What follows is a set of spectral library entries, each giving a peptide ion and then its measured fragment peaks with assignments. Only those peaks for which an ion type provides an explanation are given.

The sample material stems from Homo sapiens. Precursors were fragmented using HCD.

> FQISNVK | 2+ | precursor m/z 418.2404
120.082 / 999 "immonium F"
129.103 / 348 "y1-H2O+"
130.087 / 40 "y1-NH3+"
147.114 / 80 "y1+"
202.084 / 47 "int. SN"
246.183 / 57 "y2+"
259.110 / 110 "b2-NH3+"
276.137 / 202 "b2+"
301.153 / 34 "int. SNV"
315.169 / 88 "int. ISN"
335.700 / 103 "y6-H2O++"
343.201 / 30 "y3-NH3+"
360.228 / 57 "y3+"
409.726 / 24 "parent-NH3++"
414.237 / 35 "int. ISNV"
430.231 / 19 "y4-NH3+"
447.260 / 240 "y4+"
560.345 / 606 "y5+"
670.392 / 34 "y6-H2O+"
671.378 / 292 "y6-NH3+"
688.405 / 103 "y6+"
Conf.: 0.99

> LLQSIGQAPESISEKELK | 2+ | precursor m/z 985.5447
101.072 / 216 "immonium Q"
129.103 / 131 "y1-H2O+"
147.113 / 135 "y1+"
198.088 / 108 "int. QS-H2O"
199.181 / 404 "a2+"
216.098 / 92 "int. QS"
227.175 / 289 "b2+"
242.149 / 179 "int. LQ"
355.234 / 235 "b3+"
386.204 / 84 "int. QSIG"
424.256 / 336 "b4-H2O+"
442.267 / 288 "b4+"
517.336 / 119 "y4+"
537.341 / 172 "b5-H2O+"
580.313 / 77 "y10++"
733.410 / 227 "y6+"
764.915 / 78 "y14++"
808.431 / 84 "y15++"
808.934 / 98 "y15++ isotope"
811.468 / 184 "b8+"
846.497 / 213 "y7+"
863.953 / 172 "y16-NH3++"
872.460 / 112 "y16++"
872.961 / 178 "y16++ isotope"
933.533 / 91 "y8+"
977.035 / 126 "parent-NH3++"
1159.623 / 999 "y10+"
1230.659 / 452 "y11+"
1341.701 / 96 "y12-NH3+"
1358.721 / 134 "y12+"
1415.742 / 946 "y13+"
1528.833 / 132 "y14+"
1529.826 / 134 "y14+ isotope"
1615.863 / 228 "y15+"
Conf.: 0.99

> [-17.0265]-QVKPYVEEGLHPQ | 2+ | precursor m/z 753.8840
110.071 / 147 "immonium H"
136.076 / 78 "immonium Y"
147.076 / 169 "y1+"
227.102 / 69 "y2-NH3+"
233.128 / 212 "int. PY-CO"
235.119 / 49 "int. HP"
244.129 / 999 "y2+"
261.123 / 166 "int. PY"
308.172 / 53 "int. GLH"
339.202 / 44 "b3+"
360.191 / 99 "int. PYV"
363.177 / 80 "y3-H2O+"
381.187 / 153 "y3+"
436.255 / 91 "b4+"
489.234 / 53 "int. PYVE"
551.293 / 84 "y5+"
571.319 / 37 "a5+"
584.785 / 82 "y10++"
599.320 / 70 "b5+"
618.276 / 47 "int. PYVEE"
648.826 / 39 "y11++"
670.391 / 45 "a6+"
675.296 / 54 "int. PYVEEG"
680.334 / 67 "y6+"
698.387 / 57 "b6+"
809.378 / 182 "y7+"
908.448 / 164 "y8+"
1071.510 / 130 "y9+"
1098.581 / 45 "a10+"
1126.577 / 81 "b10+"
1168.562 / 478 "y10+"
1235.640 / 162 "a11+"
1263.634 / 173 "b11+"
Conf.: 0.99

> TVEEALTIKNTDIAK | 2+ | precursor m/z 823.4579
102.056 / 77 "immonium E"
129.102 / 548 "y1-H2O+"
130.086 / 217 "y1-NH3+"
147.113 / 534 "y1+"
173.128 / 999 "a2+"
200.139 / 96 "y2-H2O+"
201.124 / 747 "b2+"
218.150 / 459 "y2+"
229.119 / 84 "int. VE"
259.093 / 181 "int. EE"
312.121 / 81 "int. EEA-H2O"
330.131 / 254 "int. EEA"
330.168 / 255 "b3+"
331.234 / 259 "y3+"
446.265 / 82 "y4+"
459.212 / 228 "b4+"
512.236 / 193 "b5-H2O+"
530.247 / 249 "b5+"
594.355 / 149 "y11++"
625.321 / 119 "b6-H2O+"
643.339 / 206 "b6+"
658.343 / 78 "b12++"
658.871 / 151 "y12++"
661.352 / 281 "y6+"
714.393 / 86 "y13-H2O++"
714.892 / 118 "b13++"
723.397 / 473 "y13++"
726.366 / 201 "b7-H2O+"
744.374 / 95 "b7+"
789.449 / 517 "y7+"
814.454 / 190 "parent-H2O++"
839.455 / 126 "b8-H2O+"
857.472 / 134 "b8+"
902.532 / 387 "y8+"
1003.582 / 819 "y9+"
1099.602 / 83 "b10+"
1116.671 / 473 "y10+"
1187.700 / 361 "y11+"
1315.680 / 254 "b12+"
1316.728 / 333 "y12+"
1428.746 / 116 "b13+"
1445.794 / 260 "y13+"
Conf.: 0.99

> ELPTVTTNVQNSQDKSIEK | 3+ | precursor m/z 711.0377
102.055 / 90 "a1+"
129.102 / 482 "y1-H2O+"
130.086 / 133 "y1-NH3+"
147.113 / 276 "y1+"
215.139 / 776 "a2+"
243.134 / 141 "b2+"
276.155 / 108 "y2+"
476.276 / 108 "y4+"
604.373 / 104 "y5+"
614.313 / 103 "int. PTVTTN"
630.325 / 999 "y17+++"
695.358 / 143 "y12++"
745.876 / 266 "y13++"
787.897 / 90 "y14-NH3++"
796.401 / 777 "y14++"
845.935 / 567 "y15++"
896.457 / 462 "y16++"
934.484 / 137 "y8+"
936.476 / 140 "y17-NH3++"
944.985 / 665 "y17++"
1048.529 / 230 "y9+"
1159.570 / 107 "y10-NH3+"
1176.591 / 199 "y10+"
Conf.: 0.99

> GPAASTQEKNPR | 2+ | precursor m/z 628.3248
127.087 / 350 "a2+"
155.082 / 443 "b2+"
175.119 / 224 "y1+"
198.124 / 41 "a3+"
208.108 / 91 "b3-H2O+"
226.118 / 548 "b3+"
269.161 / 297 "a4+"
272.172 / 317 "y2+"
297.156 / 202 "b4+"
384.187 / 85 "b5+"
386.214 / 224 "y3+"
467.225 / 38 "b6-H2O+"
480.249 / 194 "y8++"
514.311 / 223 "y4+"
515.768 / 414 "y9++"
551.280 / 73 "y10++"
595.277 / 517 "b7-H2O+"
599.815 / 230 "y11++"
643.354 / 227 "y5+"
742.334 / 32 "b8+"
771.413 / 358 "y6+"
872.459 / 547 "y7+"
959.492 / 999 "y8+"
1030.529 / 470 "y9+"
1101.564 / 398 "y10+"
Conf.: 0.99